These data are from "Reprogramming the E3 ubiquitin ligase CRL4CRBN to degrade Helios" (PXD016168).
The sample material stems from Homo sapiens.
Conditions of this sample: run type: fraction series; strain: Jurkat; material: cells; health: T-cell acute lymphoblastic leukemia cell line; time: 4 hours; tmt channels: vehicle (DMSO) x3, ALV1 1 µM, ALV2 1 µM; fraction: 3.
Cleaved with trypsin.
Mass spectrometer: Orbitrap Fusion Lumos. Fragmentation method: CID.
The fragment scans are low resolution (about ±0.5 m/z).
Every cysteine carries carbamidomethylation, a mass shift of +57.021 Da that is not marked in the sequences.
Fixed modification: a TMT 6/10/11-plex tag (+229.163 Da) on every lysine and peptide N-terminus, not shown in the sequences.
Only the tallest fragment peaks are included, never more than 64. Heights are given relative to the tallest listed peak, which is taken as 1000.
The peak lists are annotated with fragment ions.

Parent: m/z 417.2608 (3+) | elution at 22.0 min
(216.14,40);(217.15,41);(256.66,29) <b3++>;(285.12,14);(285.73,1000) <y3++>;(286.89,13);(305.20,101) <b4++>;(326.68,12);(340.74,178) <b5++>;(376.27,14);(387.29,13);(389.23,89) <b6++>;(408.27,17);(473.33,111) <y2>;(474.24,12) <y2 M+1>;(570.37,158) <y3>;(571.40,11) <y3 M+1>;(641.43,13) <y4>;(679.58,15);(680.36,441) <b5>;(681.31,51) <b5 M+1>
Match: GQPPAPPK
Confidence in the match: secure, 99%
Runners-up: none found
Modified residues: only the fixed ones; Precursor error: +0.8 ppm; Explained intensity: 92%; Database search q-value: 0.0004; Species: Homo sapiens; Neutral mass: 1248.761 Da; Stretches of unproven order: G1-P3, P7-K8